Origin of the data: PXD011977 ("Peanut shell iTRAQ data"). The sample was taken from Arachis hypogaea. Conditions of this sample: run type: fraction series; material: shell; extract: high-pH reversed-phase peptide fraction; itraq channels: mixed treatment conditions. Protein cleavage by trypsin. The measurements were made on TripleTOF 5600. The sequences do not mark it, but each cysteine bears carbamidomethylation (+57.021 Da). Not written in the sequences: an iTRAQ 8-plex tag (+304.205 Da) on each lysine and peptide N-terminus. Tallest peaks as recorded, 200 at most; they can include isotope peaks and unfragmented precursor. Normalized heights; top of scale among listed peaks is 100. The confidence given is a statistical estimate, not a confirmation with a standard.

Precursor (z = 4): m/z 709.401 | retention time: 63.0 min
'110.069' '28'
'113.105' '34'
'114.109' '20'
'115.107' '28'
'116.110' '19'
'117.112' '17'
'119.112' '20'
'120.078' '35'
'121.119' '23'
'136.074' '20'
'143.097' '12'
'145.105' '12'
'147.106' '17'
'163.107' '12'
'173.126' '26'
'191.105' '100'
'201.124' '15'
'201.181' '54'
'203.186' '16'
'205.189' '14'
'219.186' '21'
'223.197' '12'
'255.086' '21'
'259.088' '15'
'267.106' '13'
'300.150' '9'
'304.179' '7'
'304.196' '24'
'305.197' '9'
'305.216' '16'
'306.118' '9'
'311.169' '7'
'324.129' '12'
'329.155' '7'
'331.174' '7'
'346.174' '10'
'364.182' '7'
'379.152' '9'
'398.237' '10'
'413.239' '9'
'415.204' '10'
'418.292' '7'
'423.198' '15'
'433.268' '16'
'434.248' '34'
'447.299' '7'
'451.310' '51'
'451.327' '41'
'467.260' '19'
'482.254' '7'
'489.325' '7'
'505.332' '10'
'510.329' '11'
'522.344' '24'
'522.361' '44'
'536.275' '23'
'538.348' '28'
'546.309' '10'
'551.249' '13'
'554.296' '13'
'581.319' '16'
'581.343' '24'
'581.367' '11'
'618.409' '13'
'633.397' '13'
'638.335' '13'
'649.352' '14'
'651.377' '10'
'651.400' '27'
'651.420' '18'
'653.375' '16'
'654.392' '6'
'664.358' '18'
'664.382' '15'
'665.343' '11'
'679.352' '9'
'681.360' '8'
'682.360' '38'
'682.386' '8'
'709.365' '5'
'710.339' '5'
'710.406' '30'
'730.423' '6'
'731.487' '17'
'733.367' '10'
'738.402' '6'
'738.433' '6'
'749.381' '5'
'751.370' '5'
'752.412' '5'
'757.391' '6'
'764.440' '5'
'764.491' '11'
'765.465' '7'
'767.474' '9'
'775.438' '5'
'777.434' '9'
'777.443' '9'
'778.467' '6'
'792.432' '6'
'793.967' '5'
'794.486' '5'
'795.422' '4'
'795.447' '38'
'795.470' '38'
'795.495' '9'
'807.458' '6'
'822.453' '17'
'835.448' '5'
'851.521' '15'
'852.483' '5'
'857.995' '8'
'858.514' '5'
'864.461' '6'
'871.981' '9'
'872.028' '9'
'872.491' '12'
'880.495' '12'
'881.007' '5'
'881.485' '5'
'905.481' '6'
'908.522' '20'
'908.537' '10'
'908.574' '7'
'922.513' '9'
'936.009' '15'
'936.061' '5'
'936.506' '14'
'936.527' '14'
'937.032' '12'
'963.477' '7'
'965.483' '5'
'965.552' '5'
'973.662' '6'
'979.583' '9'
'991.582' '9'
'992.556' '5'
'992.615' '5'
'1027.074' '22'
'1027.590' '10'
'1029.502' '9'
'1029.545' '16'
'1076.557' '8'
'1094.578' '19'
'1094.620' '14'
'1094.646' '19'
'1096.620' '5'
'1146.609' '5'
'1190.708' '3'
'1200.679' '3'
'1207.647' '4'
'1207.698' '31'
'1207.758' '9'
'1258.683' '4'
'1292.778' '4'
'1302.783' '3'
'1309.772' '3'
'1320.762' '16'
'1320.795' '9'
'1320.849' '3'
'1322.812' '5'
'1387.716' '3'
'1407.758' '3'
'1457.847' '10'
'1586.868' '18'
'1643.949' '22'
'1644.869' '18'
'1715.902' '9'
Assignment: EFTLIADLIHEGVQISLEAK (very high)
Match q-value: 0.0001; Observed mass: 2833.575 Da; Stretches of unproven order: none
Annotated peaks: y1 (451.310), y2 (522.361), y3 (651.400), y4 (764.491), y5 (851.521), b1 (434.248), b2 (581.319), b3 (682.360), b4 (795.447), b5 (908.537), b6 (979.583), b7 (1094.620), b8 (1207.698), b9 (1320.762), b10 (1457.847), b11 (1586.868), b12++ (822.453), b13++ (871.981), b14++ (936.009), b15++ (992.556), y2-NH3 (505.332), y3-H2O (633.397), b3-H2O (664.358), b4-H2O (777.443), b9-H2O (1302.783), b16-H2O++ (1027.074), a9 (1292.778), internal HEG-H2O (306.118), internal HEG (324.129), internal GVQI (398.237), internal LIAD (413.239), internal HEGV (423.198), immonium H (110.069), reporter (113.105), reporter (114.109), reporter (115.107), reporter (116.110), reporter (117.112), reporter (119.112), reporter (121.119), b14++ M+1 (936.506)